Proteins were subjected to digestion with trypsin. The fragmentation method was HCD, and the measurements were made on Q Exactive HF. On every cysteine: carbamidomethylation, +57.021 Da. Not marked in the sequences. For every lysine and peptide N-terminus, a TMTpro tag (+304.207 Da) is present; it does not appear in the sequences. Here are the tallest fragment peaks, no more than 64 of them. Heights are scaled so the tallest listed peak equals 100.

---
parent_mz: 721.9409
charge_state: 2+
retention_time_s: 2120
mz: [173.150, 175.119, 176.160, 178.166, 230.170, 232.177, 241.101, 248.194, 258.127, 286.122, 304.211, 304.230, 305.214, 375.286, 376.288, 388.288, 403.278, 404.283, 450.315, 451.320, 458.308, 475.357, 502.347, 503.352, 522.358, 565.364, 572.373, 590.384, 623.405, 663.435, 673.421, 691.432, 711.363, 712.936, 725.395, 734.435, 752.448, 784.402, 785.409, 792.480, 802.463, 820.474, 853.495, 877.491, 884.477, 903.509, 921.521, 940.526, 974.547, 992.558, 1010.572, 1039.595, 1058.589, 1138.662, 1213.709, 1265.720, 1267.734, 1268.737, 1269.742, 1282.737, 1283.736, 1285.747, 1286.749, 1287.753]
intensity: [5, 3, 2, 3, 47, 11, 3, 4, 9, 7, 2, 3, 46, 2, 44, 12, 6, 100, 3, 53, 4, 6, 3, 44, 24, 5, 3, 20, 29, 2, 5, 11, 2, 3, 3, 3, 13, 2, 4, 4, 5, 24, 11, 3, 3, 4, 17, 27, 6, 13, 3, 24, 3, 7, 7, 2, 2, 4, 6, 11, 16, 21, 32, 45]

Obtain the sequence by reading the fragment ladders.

The neutral mass is 1441.867 Da for the 2+ precursor at m/z 721.9409.

y series, read from the C-terminus, beginning at water plus a proton (19.018):
y1 451.320: +432.302 = K(+304.21)
y2 522.358: +71.038 = A
y3 623.405: +101.047 = T
y4 752.448: +129.043 = E
y5 853.495: +101.047 = T
y6 940.526: +87.031 = S
y7 1039.595: +99.069 = V
Subtract the last y ion from the whole peptide (MH+): 403.28 = V with the terminal +304.21

The b series is read from the N-terminus and starts from a proton (1.007):
b1 404.283: +403.276 = V with the terminal +304.21
b2 503.352: +99.069 = V
b3 590.384: +87.032 = S
b4 691.432: +101.048 = T
b5 820.474: +129.042 = E
b6 921.521: +101.047 = T
b7 992.558: +71.037 = A
From the last b ion up to MH+ less water: 432.31 = K(+304.21)

VVSTETAK is the matched peptide, and its calculated mass is 1441.864 Da.

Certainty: 0.99
Peaks accounted for:
451.320: y1+
522.358: y2+
623.405: y3+
752.448: y4+
853.495: y5+
940.526: y6+
1039.595: y7+
404.283: b1+
503.352: b2+
590.384: b3+
691.432: b4+
820.474: b5+
921.521: b6+
992.558: b7+
734.435: y4-H2O+
572.373: b3-H2O+
673.421: b4-H2O+
802.463: b5-H2O+
903.509: b6-H2O+
974.547: b7-H2O+
376.288: a1+
475.357: a2+
663.435: a4+
792.480: a5+
712.936: precursor-H2O++
305.214: whole tag